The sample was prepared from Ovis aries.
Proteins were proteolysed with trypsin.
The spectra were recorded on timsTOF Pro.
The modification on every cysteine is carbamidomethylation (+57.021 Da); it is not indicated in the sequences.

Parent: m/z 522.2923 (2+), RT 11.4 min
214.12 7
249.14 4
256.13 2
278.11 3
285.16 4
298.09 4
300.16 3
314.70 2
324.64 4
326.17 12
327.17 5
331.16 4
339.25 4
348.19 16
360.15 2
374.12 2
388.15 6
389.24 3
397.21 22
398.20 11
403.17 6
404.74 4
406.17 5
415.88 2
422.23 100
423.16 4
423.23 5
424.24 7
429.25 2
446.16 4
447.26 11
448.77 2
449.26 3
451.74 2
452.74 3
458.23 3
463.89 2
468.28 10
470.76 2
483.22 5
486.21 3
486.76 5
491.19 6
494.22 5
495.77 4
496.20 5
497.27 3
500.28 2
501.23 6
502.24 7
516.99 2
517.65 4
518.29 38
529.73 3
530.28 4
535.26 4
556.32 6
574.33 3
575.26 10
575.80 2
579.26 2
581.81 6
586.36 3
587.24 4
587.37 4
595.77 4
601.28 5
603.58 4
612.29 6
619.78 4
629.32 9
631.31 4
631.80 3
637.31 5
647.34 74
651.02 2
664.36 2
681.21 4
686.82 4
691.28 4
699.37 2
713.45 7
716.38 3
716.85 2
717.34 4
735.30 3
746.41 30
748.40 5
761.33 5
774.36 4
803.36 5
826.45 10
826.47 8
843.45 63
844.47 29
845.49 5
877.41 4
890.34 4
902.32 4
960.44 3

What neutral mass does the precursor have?
Taking the proton mass 1.00728 off the m/z and then multiplying by 2 gives 1042.570 Da.

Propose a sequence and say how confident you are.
{"TVPVEAVNSK": "99%"}

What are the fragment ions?
internal VN: 214.12
internal AVN: 285.16
internal VEA: 300.16
internal PVE: 326.17
y3-NH3: 331.16
y3: 348.19
internal PVEA: 397.21
y8^2: 422.23
y4-H2O: 429.25
y4: 447.26
y5-H2O: 500.28
y5: 518.29
y6-H2O: 629.32
y6: 647.34
y7: 746.41
y8: 843.45

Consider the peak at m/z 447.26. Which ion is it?
That peak, m/z 447.26, is y4: the last 4 residues (VNSK), charge 1+.